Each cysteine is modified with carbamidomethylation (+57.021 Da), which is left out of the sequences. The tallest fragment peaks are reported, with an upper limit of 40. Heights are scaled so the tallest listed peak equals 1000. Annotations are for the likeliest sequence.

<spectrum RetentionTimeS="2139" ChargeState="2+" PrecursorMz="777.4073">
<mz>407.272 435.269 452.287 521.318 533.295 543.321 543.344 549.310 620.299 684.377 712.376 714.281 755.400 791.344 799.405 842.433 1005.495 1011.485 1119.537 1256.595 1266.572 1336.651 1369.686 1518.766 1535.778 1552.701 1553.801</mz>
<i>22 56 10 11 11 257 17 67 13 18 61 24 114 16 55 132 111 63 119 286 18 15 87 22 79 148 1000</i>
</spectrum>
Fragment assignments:
543.321: y5
755.400: y7 +PD
842.433: y8 +S
1005.495: y9 +Y
1119.537: y10 +N
1256.595: y11 +H
1369.686: y12 +L
435.269: b4
549.310: b5 +N
712.376: b6 +Y
799.405: b7 +S
1011.485: b9 +PD
407.272: a4
521.318: a5
684.377: a6
1553.801: parent
Ranking:
1. AILHNYSPDPATVR [99%]
Mods: none; Monoisotopic mass: 1552.7998 Da; Precursor mass error: +0.2 ppm; Share of listed intensity explained: 87%; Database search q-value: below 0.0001; Precursor neutral mass: 1552.800 Da

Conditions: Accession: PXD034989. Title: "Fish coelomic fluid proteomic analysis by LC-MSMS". The peptides result from digestion with trypsin. MS used: timsTOF Pro.